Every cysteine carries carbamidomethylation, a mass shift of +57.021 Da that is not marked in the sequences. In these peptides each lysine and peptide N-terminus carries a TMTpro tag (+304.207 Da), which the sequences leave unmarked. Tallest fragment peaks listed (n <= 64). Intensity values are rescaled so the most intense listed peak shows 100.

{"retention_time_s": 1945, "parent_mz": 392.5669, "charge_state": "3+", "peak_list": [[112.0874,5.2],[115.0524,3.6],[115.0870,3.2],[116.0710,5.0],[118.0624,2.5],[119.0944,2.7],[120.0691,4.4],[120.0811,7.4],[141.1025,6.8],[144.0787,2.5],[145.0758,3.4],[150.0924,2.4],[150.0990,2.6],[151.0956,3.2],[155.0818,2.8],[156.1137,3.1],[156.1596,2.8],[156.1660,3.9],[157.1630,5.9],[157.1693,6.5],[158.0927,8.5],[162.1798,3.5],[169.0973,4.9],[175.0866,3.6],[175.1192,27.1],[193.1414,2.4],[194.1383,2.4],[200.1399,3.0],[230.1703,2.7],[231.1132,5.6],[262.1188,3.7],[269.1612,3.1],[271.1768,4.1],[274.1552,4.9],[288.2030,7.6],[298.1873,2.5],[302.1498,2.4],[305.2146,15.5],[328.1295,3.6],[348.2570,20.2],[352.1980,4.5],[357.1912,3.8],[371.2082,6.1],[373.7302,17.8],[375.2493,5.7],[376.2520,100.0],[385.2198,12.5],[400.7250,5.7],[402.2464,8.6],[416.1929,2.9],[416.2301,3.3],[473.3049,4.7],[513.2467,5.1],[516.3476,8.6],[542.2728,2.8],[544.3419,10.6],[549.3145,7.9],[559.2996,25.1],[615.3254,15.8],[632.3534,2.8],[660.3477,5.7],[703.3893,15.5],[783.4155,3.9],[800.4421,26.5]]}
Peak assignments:
- 112.0874: imm(R-NH3)
- 141.1025: int(AP-CO)
- 158.0927: y(1)-NH3
- 169.0973: int(AP)
- 175.1192: y(1)
- 271.1768: y(2)-NH3
- 288.2030: y(2)
- 305.2146: intact tag
- 348.2570: a(1)
- 376.2520: b(1)
- 400.7250: y(7)^2
- 516.3476: a(3)
- 544.3419: b(3)
- 615.3254: y(5)-NH3
- 632.3534: y(5)
- 783.4155: y(7)-NH3
- 800.4421: y(7)
Peptide call: AAPWASLR (45%); alternatively APAWASLR (40%); alternatively none of these (15%)
These differ by one swap of neighbours.
Precursor neutral mass: 1174.679 Da

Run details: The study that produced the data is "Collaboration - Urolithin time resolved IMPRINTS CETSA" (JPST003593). organism=Homo sapiens. Recorded for this sample: strain: HEK293; material: cells; fraction: 18. The peptides come from proteins digested with trypsin. Spectra were recorded on Q Exactive using HCD fragmentation.